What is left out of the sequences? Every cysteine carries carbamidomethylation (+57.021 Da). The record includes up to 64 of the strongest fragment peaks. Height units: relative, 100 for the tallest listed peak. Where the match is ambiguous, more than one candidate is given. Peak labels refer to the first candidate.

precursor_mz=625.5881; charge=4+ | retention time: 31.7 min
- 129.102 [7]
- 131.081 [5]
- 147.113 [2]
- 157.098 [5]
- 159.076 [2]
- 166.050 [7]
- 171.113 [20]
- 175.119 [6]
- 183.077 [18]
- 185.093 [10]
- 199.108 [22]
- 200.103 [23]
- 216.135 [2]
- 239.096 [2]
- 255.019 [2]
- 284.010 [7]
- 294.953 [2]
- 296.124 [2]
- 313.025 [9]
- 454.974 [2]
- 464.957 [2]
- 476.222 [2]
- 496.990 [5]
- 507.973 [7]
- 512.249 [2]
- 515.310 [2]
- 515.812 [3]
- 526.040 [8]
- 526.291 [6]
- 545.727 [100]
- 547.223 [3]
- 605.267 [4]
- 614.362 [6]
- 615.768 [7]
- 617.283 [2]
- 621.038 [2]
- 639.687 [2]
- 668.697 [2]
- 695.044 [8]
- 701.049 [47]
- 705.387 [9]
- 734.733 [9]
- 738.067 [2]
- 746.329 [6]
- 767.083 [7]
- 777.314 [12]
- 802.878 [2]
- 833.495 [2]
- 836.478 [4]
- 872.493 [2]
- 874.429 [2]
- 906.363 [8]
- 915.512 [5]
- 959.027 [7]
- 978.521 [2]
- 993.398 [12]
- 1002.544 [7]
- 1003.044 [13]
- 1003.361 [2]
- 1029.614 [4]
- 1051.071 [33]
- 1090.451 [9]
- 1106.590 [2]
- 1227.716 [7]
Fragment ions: 147.113: y1; 833.495: y7; 1029.614: y9; 515.310: y9²⁺; 1227.716: y11; 614.362: y11²⁺; 836.478: y15²⁺; 915.512: y17²⁺; 959.027: y18²⁺; 639.687: y18³⁺; 1002.544: y19²⁺; 668.697: y19³⁺; 1051.071: y20²⁺; 701.049: y20³⁺; 734.733: y21³⁺; 767.083: y22³⁺; 200.103: b2; 129.102: y1-H2O; 183.077: b2-NH3; 515.812: y9²⁺ 13C; 1003.044: y19²⁺ 13C
Interpretation: AQPTPSSSATQSKPTPVKPNYALK picked at isotope +1, 90%
Mods: none
Calculated mass: 2497.3177 Da
From protein: WD repeat-containing protein 5 (WDR5, P61964)
Location: 15-38
Measured neutral mass: 2498.323 Da (M+1 peak)
Order not shown by the fragments: A1-Q2, S8-A9, T10-K13, P14-T15, P16-V17, K18-L23

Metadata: In terms of species, the sample is from Homo sapiens. Proteins were cut into peptides with trypsin. Acquired with HCD fragmentation.